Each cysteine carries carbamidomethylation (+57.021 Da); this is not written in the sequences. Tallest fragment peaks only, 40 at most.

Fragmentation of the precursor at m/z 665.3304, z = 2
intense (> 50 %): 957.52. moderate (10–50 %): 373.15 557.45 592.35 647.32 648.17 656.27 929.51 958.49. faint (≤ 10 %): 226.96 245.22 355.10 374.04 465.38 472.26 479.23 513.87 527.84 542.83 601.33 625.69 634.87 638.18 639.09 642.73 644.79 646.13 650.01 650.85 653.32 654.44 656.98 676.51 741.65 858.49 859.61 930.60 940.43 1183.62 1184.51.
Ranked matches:
1. SESGHRGFVPEK 0.99
Explained intensity: 74% | Bonds covered: 6 of 11 | Organism: Mus musculus | Residues the ladder does not order: S1-E2, G4-R6, G7-F8, P10-E11
Assignments: 373.15 = y(3), 472.26 = y(4), 676.51 = y(6), 513.87 = y(9)++, 557.45 = y(10)++, 654.44 = b(6), 858.49 = b(8), 957.52 = b(9), 1183.62 = b(11), 592.35 = b(11)++, 601.33 = y(5)-H2O, 940.43 = b(9)-NH3, 929.51 = a(9), 656.27 = prec-H2O++, 374.04 = y(3) iso1, 859.61 = b(8) iso1, 958.49 = b(9) iso1, 1184.51 = b(11) iso1

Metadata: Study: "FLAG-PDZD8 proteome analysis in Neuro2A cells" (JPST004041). The sample was obtained from Mus musculus. The study identifies proteins that associate with PDZD8 in mouse Neuro2A cells. FLAG-PDZD8 complexes were purified from cells stably expressing FLAG-PDZD8 or an empty control vector and analysed by shotgun proteomics; peptides found in the control were subtracted from those in the FLAG-PDZD8 pull-down. Conditions of this sample: strain: Neuro2A; material: cells; extract: anti-FLAG immunoprecipitate, SDS-PAGE. The peptides result from digestion with trypsin. Acquired on LTQ Orbitrap. Fragment masses are of low resolution, good to about 0.5 m/z.